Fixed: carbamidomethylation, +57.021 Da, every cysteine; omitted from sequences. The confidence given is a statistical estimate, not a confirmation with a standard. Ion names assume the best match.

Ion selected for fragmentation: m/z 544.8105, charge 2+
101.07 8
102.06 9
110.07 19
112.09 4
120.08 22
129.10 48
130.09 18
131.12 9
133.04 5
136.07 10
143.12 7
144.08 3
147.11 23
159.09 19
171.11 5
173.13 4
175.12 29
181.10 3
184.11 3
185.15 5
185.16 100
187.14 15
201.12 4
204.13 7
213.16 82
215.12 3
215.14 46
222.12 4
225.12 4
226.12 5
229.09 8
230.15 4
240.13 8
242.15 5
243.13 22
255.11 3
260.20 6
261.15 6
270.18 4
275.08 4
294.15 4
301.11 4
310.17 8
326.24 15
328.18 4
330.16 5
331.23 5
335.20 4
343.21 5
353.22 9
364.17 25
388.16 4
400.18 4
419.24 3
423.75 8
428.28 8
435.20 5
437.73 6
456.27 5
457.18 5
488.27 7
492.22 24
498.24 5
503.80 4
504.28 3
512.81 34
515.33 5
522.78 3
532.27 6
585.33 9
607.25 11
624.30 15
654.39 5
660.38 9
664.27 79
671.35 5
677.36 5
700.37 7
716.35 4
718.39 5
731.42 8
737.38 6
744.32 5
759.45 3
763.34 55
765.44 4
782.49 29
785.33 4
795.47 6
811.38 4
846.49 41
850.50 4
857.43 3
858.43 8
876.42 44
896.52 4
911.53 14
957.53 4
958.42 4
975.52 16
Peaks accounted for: 102.06 immonium E, 112.09 immonium R-NH3, 129.10 y(1)-H2O, 130.09 y(1)-NH3, 147.11 y(1), 215.14 a(2), 225.12 b(2)-H2O, 230.15 y(2)-CH4SO, 243.13 b(2), 294.15 y(2), 330.16 b(3), 423.75 y(7)++, 456.27 y(8)-CH4SO++, 488.27 y(8)++, 504.28 y(4), 512.81 parent-CH4SO++, 585.33 b(5), 660.38 y(5), 759.45 y(6), 795.47 b(7), 846.49 y(7), 911.53 y(8)-CH4SO, 957.53 y(8)-H2O, 975.52 y(8)
Interpretation: LESVRPLM(+15.99)K
How sure: confident, 99%
Other possibilities: none
Calculated mass: 1087.6060 Da | Mass error: +0.4 ppm | Bond coverage: 7 of 8 | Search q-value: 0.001 | From protein: Carnitine O-palmitoyltransferase 1, liver isoform (Cpt1a, P97742) | Species: Mus musculus | Order taken from the database: P6-L7

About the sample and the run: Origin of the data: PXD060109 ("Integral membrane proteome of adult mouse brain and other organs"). Sample species: Mus musculus. Sample conditions: genotype: wild type; material: kidney; extract: integral membrane fraction (carbonate-extracted); time: adult. Enzyme: trypsin.